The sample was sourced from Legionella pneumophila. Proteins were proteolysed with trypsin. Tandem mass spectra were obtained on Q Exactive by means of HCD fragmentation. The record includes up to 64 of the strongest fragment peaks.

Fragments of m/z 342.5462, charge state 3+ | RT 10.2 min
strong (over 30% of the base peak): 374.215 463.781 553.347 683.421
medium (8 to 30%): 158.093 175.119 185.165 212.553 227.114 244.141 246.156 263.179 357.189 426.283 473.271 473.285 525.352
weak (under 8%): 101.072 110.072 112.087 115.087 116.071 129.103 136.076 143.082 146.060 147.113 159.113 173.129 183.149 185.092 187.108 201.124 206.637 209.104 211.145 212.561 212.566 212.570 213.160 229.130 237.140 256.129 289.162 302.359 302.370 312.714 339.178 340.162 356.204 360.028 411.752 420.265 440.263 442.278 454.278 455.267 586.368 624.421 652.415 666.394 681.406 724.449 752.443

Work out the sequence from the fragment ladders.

Precursor neutral mass is 1024.617 Da (m/z 342.5462, charge state 3+).

y series, read from the C-terminus, beginning at water plus a proton (19.018):
y1 175.119: +156.101 = R
y2 246.156: +71.037 = A
y3 374.215: +128.059 = Q
y4 473.285: +99.070 = V
y5 586.368: +113.083 = L/I
y6 683.421: +97.053 = P
The whole peptide (MH+) lies 342.20 above the last y ion, matching an unread stretch

Reading the b ions from the N-terminus, with a proton (1.007) as the start:
b2 187.108: +186.101 = a gap (could be S + V, in either order)
b4 440.263: +253.155 = a gap (could be P + R, in either order)
b5 553.347: +113.084 = L/I
b6 652.415: +99.068 = V
Last b ion to MH+ minus water: 355.20 = an unread stretch

Given the precursor mass, the b ion at 187.108 and the y ion at 683.421 break bonds that are 156.10 apart: R

Result: (186.101 Da)RPLVQAR, incomplete where a mass is shown. L stands for leucine or isoleucine, which have the same mass.

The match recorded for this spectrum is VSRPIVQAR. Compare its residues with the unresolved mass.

VS accounts for the 186.101 gap (calc. 186.100).
The whole peptide comes to 1024.614 Da, against 1024.617 measured.

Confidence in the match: firm, 99%
Annotation:
101.072,imm(Q)
112.087,imm(R-NH3)
158.093,y1-NH3+
159.113,a2+
175.119,y1+
183.149,int. PI-CO
185.165,int. IV-CO
187.108,b2+
211.145,int. PI
213.160,int. IV
229.130,y2-NH3+
244.141,int. SR
246.156,y2+
356.204,y3-H2O+
357.189,y3-NH3+
374.215,y3+
411.752,y7-NH3++
420.265,y7++
440.263,b4+
454.278,int. SRPI
455.267,y8-NH3++
463.781,y8++
473.285,y4+
525.352,a5+
553.347,b5+
586.368,y5+
624.421,a6+
652.415,b6+
666.394,y6-NH3+
683.421,y6+